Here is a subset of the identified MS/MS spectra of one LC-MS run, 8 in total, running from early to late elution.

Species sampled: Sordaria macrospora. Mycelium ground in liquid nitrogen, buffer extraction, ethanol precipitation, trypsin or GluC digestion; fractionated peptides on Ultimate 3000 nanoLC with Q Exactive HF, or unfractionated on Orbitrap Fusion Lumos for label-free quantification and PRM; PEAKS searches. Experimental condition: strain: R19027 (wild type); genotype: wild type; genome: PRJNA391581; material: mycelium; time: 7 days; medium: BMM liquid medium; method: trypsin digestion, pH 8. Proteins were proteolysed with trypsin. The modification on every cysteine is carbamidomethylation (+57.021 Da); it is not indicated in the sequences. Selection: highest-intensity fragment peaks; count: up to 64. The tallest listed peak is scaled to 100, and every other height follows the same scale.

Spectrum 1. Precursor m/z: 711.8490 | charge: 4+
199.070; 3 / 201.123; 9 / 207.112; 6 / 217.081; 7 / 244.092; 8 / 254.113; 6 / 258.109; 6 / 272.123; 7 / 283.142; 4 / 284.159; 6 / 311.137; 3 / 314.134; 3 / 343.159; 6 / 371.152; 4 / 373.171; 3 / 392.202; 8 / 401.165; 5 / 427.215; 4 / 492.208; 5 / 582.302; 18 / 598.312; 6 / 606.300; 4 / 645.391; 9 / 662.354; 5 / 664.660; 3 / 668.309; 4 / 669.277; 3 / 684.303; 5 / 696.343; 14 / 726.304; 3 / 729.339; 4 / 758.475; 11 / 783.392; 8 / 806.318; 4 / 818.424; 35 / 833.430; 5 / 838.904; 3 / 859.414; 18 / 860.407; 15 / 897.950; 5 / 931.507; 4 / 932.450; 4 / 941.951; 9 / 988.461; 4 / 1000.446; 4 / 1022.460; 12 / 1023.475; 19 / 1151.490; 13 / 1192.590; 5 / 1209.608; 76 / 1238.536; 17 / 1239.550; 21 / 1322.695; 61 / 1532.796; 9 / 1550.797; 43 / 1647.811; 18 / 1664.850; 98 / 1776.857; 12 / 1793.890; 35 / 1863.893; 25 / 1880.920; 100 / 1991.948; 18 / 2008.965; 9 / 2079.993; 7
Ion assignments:
783.39 → y5+
392.20 → y5++
1209.61 → y9+
1322.70 → y10+ +L
1550.80 → y12+ +EV
1664.85 → y13+ +N
1793.89 → y14+ +E
1880.92 → y15+ +S
2008.97 → y16+ +Q
2079.99 → y17+ +A
201.12 → b2+ +LS
1192.59 → y9-NH3+
1532.80 → y12-H2O+
1647.81 → y13-NH3+
1776.86 → y14-NH3+
1863.89 → y15-NH3+
932.45 → y15-NH3++
1991.95 → y16-NH3+
284.16 → b3-H2O+
199.07 → internal SE-H2O
217.08 → internal SE
244.09 → internal EN
343.16 → internal NEV
427.22 → internal PTID
Interpretation: LSTTTSSSAQSENEVLPTIDRWHER (strong)
Modified residues: none
Matched intensity: 64%
Backbone bonds with an ion: 10 of 24
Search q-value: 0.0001
Likely co-fragmented peptide: SPSEYYNPYFR/2 at m/z 711.82, with b3+ 272.12, b4+ 401.17, y4+ 582.30, y5+ 696.34, y9+ 1238.54

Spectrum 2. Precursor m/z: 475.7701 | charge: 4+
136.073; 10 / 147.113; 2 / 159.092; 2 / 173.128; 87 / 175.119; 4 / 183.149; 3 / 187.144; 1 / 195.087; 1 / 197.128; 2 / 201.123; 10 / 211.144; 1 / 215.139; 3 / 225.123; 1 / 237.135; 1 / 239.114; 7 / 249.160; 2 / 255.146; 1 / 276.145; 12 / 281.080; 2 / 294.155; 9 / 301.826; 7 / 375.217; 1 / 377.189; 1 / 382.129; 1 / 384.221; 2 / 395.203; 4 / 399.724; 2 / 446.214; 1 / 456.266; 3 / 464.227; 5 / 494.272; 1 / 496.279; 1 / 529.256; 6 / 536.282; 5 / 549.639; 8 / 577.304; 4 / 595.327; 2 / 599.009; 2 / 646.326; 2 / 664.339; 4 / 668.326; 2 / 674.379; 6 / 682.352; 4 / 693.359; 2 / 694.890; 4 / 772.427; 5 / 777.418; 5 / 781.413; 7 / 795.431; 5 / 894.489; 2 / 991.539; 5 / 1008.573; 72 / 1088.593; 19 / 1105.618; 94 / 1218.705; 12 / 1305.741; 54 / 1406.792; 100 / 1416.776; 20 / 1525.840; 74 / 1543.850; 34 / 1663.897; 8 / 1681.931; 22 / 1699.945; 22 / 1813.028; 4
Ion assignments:
175.12 → y1+ +R
529.26 → y4+ +PCP
399.72 → y6++ +IR
456.27 → y7++ +I
1008.57 → y8+ +P
1105.62 → y9+ +P
1218.71 → y10+ +L
1305.74 → y11+ +S
1406.79 → y12+ +T
1543.85 → y13+ +H
772.43 → y13++
1699.95 → y15+ +GV
1813.03 → y16+ +L
201.12 → b2+ +SL
494.27 → b5+ +GVH
595.33 → b6+ +T
682.35 → b7+ +S
795.43 → b8+ +L
255.15 → y2-NH3+
668.33 → y5-NH3+
781.41 → y6-NH3+
894.49 → y7-NH3+
991.54 → y8-NH3+
496.28 → y8-NH3++
1088.59 → y9-NH3+
694.89 → y12-H2O++
1525.84 → y13-H2O+
1681.93 → y15-H2O+
577.30 → b6-H2O+
664.34 → b7-H2O+
777.42 → b8-H2O+
173.13 → a2+
183.15 → internal LP-CO
211.14 → internal LP
237.14 → internal VH
239.11 → internal HT
294.16 → internal GVH
395.20 → internal GVHT
Interpretation: SLGVHTSLPPIIRPCPR (very strong)
Modified residues: only the fixed ones
Matched intensity: 87%
Backbone bonds with an ion: 12 of 16
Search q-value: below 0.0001

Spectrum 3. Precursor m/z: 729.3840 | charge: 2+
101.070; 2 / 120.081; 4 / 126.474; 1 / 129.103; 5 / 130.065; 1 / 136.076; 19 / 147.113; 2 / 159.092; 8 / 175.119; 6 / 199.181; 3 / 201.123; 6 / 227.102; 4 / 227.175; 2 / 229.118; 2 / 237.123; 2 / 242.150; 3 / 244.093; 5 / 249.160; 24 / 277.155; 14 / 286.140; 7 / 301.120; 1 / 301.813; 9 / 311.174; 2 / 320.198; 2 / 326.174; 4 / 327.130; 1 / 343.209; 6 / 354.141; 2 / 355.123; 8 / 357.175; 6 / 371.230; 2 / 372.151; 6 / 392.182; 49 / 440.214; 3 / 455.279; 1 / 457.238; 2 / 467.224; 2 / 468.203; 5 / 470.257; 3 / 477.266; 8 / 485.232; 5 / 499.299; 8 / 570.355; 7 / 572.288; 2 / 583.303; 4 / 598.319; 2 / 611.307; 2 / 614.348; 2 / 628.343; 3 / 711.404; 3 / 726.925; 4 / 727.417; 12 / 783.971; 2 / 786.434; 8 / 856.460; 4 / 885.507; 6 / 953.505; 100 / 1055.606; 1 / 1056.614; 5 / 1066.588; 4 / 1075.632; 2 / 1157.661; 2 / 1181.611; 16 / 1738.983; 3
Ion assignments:
175.12 → y1+ +R
343.21 → y3+ +PA
499.30 → y5+ +GV
628.34 → y6+ +E
727.42 → y7+ +V
856.46 → y8+ +E
953.51 → y9+ +P
1066.59 → y10+ +I
1181.61 → y11+ +D
277.16 → b2+ +YI
392.18 → b3+ +D
249.16 → a2+
201.12 → internal ID-CO
227.10 → internal PE
229.12 → internal ID
286.14 → internal VEG
326.17 → internal DIP
611.31 → internal PEVEGV
136.08 → immonium Y
Interpretation: YIDIPEVEGVPAR (very strong)
Modified residues: none
Matched intensity: 65%
Backbone bonds with an ion: 9 of 12
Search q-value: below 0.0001

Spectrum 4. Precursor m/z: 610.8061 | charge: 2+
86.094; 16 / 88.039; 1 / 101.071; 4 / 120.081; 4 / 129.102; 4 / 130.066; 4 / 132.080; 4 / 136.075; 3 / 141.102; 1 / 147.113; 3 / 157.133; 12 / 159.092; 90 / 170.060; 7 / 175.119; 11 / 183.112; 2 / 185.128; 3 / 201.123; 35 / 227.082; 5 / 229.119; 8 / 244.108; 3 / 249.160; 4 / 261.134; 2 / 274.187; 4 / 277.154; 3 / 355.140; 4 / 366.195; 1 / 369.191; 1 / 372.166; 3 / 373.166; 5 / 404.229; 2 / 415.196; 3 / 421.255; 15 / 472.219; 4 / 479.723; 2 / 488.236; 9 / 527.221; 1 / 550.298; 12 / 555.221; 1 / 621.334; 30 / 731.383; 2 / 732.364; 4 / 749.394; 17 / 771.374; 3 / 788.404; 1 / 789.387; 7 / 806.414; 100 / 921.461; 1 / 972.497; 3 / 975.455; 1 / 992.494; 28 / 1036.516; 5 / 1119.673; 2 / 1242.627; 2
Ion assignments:
175.12 → y1+ +R
274.19 → y2+ +V
421.26 → y3+ +F
550.30 → y4+ +E
621.33 → y5+ +A
749.39 → y6+ +Q
806.41 → y7+ +G
992.49 → y8+ +W
229.12 → b2+ +DL
415.20 → b3+ +W
472.22 → b4+ +G
404.23 → y3-NH3+
731.38 → y6-H2O+
732.36 → y6-NH3+
366.20 → y6-H2O++
788.40 → y7-H2O+
789.39 → y7-NH3+
488.24 → y8-NH3++
88.04 → a1+
201.12 → a2+
244.11 → internal WG
372.17 → internal WGQ
101.07 → immonium Q
120.08 → immonium F
159.09 → immonium W
Interpretation: DLWGQAEFVR (very strong)
Modified residues: none
Matched intensity: 79%
Backbone bonds with an ion: 8 of 9
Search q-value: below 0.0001

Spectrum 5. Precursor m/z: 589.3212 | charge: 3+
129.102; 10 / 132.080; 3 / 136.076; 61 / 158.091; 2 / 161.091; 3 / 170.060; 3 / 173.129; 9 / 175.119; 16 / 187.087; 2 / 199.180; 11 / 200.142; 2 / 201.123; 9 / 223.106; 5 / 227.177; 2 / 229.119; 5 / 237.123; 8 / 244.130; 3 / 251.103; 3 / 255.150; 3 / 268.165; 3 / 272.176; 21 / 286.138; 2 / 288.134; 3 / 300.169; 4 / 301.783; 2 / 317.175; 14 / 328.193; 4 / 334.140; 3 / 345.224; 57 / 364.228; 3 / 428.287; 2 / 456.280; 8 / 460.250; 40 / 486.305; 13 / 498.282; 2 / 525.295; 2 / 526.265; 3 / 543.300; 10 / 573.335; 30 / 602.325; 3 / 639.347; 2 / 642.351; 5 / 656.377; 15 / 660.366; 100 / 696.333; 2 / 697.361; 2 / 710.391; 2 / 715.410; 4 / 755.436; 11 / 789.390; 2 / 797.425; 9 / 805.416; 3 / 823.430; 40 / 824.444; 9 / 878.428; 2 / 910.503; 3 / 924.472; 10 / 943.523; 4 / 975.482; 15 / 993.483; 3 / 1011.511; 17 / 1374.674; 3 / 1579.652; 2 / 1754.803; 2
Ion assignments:
175.12 → y1+ +R
345.22 → y3+ +GL
460.25 → y4+ +D
573.34 → y5+ +I
660.37 → y6+ +S
823.43 → y7+ +Y
924.47 → y8+ +T
1011.51 → y9+ +S
300.17 → b2+ +WI
656.38 → b5+ +KDL
755.44 → b6+ +V
943.52 → b8+ +ST
158.09 → y1-NH3+
642.35 → y6-H2O+
805.42 → y7-H2O+
526.27 → b4-NH3+
639.35 → b5-NH3+
272.18 → a2+
173.13 → internal SI-CO
201.12 → internal SI
223.11 → internal YS-CO
229.12 → internal DL
244.13 → internal KD
251.10 → internal YS
286.14 → internal IDG
456.28 → internal KDLV
136.08 → immonium Y
Interpretation: WIKDLVSTYSIDGLR (very strong)
Modified residues: none
Matched intensity: 74%
Backbone bonds with an ion: 10 of 14
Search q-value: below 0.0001

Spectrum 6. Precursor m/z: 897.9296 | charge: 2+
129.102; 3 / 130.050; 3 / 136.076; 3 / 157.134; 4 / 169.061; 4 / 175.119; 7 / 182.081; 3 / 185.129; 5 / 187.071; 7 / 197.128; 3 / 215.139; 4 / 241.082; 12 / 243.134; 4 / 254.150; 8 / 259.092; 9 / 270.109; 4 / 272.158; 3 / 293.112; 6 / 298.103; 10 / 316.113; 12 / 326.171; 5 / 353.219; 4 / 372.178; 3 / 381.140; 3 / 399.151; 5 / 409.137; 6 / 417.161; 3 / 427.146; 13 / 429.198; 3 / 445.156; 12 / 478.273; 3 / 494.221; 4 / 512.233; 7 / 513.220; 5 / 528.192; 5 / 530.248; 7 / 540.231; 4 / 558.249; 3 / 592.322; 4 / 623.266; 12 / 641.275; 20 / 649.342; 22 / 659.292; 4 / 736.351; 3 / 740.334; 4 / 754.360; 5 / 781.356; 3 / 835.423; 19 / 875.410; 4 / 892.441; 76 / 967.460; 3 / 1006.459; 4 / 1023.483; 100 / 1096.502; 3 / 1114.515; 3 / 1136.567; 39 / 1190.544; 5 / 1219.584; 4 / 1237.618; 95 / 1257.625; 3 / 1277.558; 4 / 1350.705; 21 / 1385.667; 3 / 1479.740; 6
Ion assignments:
175.12 → y1+ +R
478.27 → y4+ +GFV
592.32 → y5+ +N
649.34 → y6+ +G
835.42 → y7+ +W
892.44 → y8+ +G
1023.48 → y9+ +M
1136.57 → y10+ +I
1237.62 → y11+ +T
1350.71 → y12+ +I
1479.74 → y13+ +E
187.07 → b2+ +EG
316.11 → b3+ +E
445.16 → b4+ +E
558.25 → b5+ +I
659.29 → b6+ +T
875.41 → y8-NH3+
1006.46 → y9-NH3+
169.06 → b2-H2O+
298.10 → b3-H2O+
427.15 → b4-H2O+
540.23 → b5-H2O+
641.28 → b6-H2O+
754.36 → b7-H2O+
417.16 → a4+
530.25 → a5+
197.13 → internal IT-H2O
215.14 → internal IT
241.08 → internal EE-H2O
243.13 → internal EI
259.09 → internal EE
372.18 → internal EEI
429.20 → internal GEEI
Interpretation: EGEEITIMGWGNGFVR (very strong)
Modified residues: none
Matched intensity: 80%
Backbone bonds with an ion: 12 of 15
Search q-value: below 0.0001

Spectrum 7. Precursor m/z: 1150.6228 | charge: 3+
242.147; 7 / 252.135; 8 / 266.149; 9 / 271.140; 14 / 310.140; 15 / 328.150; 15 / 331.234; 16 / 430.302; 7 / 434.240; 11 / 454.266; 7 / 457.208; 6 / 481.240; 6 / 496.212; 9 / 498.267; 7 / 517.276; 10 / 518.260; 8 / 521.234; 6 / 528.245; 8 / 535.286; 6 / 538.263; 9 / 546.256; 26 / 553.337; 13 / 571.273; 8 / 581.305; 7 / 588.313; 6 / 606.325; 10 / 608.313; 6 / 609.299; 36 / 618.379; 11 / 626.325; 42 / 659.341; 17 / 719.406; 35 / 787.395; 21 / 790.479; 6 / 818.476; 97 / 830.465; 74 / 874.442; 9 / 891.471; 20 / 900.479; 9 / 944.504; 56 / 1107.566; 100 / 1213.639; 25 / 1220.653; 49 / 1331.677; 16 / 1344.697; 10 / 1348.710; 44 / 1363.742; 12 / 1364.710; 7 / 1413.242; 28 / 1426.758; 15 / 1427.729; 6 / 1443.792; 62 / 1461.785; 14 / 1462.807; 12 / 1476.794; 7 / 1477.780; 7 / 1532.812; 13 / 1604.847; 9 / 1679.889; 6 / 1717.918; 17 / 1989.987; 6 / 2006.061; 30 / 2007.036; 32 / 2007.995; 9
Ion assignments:
331.23 → y3+ +AIK
430.30 → y4+ +V
618.38 → y6+ +ST
830.47 → y8+ +PD
944.50 → y9+ +N
1107.57 → y10+ +Y
1220.65 → y11+ +L
1348.71 → y12+ +Q
1461.79 → y13+ +I
1679.89 → y15+ +FA
2007.04 → y18+ +PET
1476.79 → y29++
271.14 → b3+ +AQA
498.27 → b5+ +LN
626.33 → b7+ +GA
891.47 → b10+ +PPA
1443.79 → b16+
1331.68 → y12-NH3+
481.24 → b5-NH3+
538.26 → b6-NH3+
608.31 → b7-H2O+
609.30 → b7-NH3+
874.44 → b10-NH3+
1213.64 → b14-H2O+
1426.76 → b16-NH3+
266.15 → internal APP
310.14 → internal PET-H2O
328.15 → internal PET
434.24 → internal PPAPA
454.27 → internal PATAL
535.29 → internal PPAPAT
546.26 → internal PETFA
553.34 → internal PATALV
571.27 → internal PDSTVA
659.34 → internal PETFAI
Interpretation: AQALNGAPPAPATALVPETFAIQLYNPDSTVAIK (strong)
Modified residues: none
Matched intensity: 66%
Backbone bonds with an ion: 15 of 33
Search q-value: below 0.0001

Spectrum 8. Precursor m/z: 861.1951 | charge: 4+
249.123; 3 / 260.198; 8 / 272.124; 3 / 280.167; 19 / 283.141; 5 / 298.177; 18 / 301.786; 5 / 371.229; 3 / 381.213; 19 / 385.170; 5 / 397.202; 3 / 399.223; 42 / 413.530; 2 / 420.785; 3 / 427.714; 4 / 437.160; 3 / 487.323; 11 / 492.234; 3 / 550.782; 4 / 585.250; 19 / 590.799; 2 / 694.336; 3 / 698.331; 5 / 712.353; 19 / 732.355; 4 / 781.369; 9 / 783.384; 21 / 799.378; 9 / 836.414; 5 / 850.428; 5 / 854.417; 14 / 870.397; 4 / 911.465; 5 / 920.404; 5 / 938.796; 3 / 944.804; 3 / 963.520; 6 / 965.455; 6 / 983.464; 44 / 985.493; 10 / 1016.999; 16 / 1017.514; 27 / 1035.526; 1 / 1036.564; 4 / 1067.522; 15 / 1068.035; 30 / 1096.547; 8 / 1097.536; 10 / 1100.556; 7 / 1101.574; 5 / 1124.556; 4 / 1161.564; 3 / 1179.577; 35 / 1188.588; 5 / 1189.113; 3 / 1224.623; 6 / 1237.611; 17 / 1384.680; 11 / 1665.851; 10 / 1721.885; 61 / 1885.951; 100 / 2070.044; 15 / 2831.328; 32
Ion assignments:
260.20 → y2+ +IK
487.32 → y4+ +QV
850.43 → y7+ +TM(ox)D
963.52 → y8+ +L
1100.56 → y9+ +H
550.78 → y9++
1237.61 → y10+ +H
1665.85 → y14+
1885.95 → y16+ +YG
1017.00 → y17++ +F
1067.52 → y18++ +T
1188.59 → y20++ +EL
2831.33 → y25+
732.36 → y6-NH3+
1036.56 → y9-CH4SO+
2070.04 → y18-CH4SO+
1035.53 → y18-CH4SO++
1179.58 → y20-H2O++
272.12 → internal EAA
385.17 → internal PSEA
399.22 → internal PSIT
437.16 → internal YGSE
585.25 → internal PSEAAE
Interpretation: LVPSITPSEAAELTFYGSEVIHHLTM(ox)DQVIK (strong)
Modified residues: oxidation on M26
Matched intensity: 47%
Backbone bonds with an ion: 12 of 30
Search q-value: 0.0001